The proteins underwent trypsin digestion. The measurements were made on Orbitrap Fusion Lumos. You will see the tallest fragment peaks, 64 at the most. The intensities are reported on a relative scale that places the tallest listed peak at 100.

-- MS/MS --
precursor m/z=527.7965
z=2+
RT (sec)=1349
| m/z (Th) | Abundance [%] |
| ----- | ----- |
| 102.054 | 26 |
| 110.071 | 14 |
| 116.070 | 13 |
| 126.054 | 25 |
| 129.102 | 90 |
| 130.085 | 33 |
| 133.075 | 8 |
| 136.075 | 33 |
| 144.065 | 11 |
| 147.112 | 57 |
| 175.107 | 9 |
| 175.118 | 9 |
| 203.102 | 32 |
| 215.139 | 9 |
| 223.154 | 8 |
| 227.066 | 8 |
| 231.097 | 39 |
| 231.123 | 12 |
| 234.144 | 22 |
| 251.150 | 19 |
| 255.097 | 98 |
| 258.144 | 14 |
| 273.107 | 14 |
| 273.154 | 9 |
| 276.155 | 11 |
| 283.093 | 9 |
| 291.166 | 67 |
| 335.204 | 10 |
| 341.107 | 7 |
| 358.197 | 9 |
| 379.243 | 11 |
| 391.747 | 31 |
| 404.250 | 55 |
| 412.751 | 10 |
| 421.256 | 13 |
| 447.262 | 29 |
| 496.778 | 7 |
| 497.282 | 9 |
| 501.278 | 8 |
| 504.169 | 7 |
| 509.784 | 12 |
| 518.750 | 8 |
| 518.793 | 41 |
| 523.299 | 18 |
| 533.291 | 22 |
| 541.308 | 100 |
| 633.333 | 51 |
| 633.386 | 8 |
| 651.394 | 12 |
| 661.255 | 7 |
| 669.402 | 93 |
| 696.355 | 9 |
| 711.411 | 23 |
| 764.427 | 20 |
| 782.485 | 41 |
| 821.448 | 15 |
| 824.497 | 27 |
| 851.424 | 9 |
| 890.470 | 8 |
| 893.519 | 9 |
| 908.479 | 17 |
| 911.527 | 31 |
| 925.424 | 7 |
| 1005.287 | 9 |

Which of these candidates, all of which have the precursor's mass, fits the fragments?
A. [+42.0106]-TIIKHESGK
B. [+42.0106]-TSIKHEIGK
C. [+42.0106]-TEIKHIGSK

Answer: C

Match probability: 90%
Explained peaks:
- y5, 541.308
- b2-H2O, 255.097
- y6, 669.402
- y1-H2O, 129.102
- y3, 291.166
- y1, 147.112
- y4, 404.250
- b5-H2O, 633.333
- y7, 782.485
- precursor-H2O 2+, 518.793
- y1-NH3, 130.085
- y7 2+, 391.747
- y8, 911.527
- y8-H2O 2+, 447.262
- Imm-E, 102.054
- y2, 234.144
- b6, 764.427
- HI internal, 251.150
- y5-H2O, 523.299
- b8, 908.479
- b7, 821.448
- IGS internal, 258.144
- b2, 273.107
- Imm-H, 110.071
- a1, 116.070
- y6-H2O, 651.394
- b1, 144.065
- IKH internal, 379.243
- y6 2+, 335.204
- y3-H2O, 273.154
- a3, 358.197
- y8-H2O, 893.519
- b8-H2O, 890.470
- HI-CO internal, 223.154